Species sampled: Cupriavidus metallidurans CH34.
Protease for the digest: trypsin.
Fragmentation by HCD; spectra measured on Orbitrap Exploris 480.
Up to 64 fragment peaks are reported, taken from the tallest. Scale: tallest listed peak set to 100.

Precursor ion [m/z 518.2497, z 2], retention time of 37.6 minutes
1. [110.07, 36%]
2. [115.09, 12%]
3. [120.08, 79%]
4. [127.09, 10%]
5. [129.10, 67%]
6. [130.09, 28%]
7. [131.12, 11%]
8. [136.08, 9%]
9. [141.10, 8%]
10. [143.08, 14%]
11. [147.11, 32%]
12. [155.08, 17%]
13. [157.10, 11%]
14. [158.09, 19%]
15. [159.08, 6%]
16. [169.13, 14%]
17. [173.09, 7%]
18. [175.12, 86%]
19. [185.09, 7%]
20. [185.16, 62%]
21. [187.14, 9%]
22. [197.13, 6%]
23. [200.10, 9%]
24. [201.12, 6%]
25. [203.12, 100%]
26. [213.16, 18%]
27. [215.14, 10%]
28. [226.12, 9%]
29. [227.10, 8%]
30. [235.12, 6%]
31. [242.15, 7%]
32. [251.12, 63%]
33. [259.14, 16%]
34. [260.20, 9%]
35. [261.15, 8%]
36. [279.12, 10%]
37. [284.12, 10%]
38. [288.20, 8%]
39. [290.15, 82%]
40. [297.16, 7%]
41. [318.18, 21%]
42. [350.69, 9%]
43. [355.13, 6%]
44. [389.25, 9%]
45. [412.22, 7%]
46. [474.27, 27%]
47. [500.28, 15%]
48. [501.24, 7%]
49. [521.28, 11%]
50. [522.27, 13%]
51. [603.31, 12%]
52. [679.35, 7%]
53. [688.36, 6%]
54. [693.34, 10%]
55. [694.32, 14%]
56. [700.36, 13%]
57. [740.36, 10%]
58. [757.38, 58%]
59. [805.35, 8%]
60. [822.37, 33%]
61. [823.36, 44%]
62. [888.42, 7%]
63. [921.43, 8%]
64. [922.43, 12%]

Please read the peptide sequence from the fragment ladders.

Precursor record: m/z 518.2497 | charge 2+ | neutral mass 1034.485 Da.

y series | from C-terminus | start H2O + H+ (19.018):
y1 147.11: +128.09 = K
y2 261.15: +114.04 = N
y3 318.18: +57.03 = G
y ion 474.27: +156.09 = a gap (could be R, or G + V, in either order)
y ion 603.31: +129.04 = E
y ion 700.36: +97.05 = P
y ion 757.38: +57.02 = G
y ion 888.42: +131.04 = M
Spacing between the final y ion and MH+: 147.07 = F

So far the sequence reads FMGPE[gap 156.09]GNK, with masses in place of the unread parts.

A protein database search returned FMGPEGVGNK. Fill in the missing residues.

GV weighs 156.090, for the gap of 156.09.
Peptide mass: 1034.486 Da (calculated).

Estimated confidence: 0.99
Assignments: {"147.11": "y1", "261.15": "y2", "318.18": "y3", "474.27": "y5", "603.31": "y6", "700.36": "y7", "350.69": "y7(2+)", "757.38": "y8", "888.42": "y9", "279.12": "b2", "129.10": "y1-H2O", "130.09": "y1-NH3", "740.36": "y8-NH3", "251.12": "a2", "284.12": "internal GPE", "120.08": "immonium F"}